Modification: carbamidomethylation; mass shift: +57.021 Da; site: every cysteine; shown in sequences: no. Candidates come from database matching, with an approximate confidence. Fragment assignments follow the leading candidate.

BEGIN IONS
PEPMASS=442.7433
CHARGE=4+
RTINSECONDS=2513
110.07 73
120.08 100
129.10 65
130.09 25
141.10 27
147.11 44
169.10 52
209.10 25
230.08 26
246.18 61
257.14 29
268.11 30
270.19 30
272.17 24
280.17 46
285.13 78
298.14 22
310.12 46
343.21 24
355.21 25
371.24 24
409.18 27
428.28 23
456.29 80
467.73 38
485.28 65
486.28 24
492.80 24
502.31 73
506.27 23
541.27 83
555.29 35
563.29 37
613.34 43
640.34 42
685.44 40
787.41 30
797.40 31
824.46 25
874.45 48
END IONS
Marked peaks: 147.11 -> y1 +K, 355.21 -> y3 +HA, 541.27 -> y5 +GE, 640.34 -> y6 +V, 787.41 -> y7 +F, 874.45 -> y8 +S, 270.19 -> b2 +RL, 371.24 -> b3 +T, 485.28 -> b4 +N, 613.34 -> b5 +Q, 129.10 -> y1-H2O, 130.09 -> y1-NH3, 110.07 -> immonium H, 120.08 -> immonium F
Candidates:
  RLTNQPALSFVGEHAK (0.99)
Modified residues: none
Elemental formula: C78H126N24O23
Precursor mass error: +0.7 ppm
Species: Toxoplasma gondii

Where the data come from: In terms of species, the sample is from Toxoplasma gondii ME49. Sample conditions: strain: ME49; extract: in-gel tryptic digest. Enzyme: trypsin. Acquisition was done on Orbitrap Eclipse.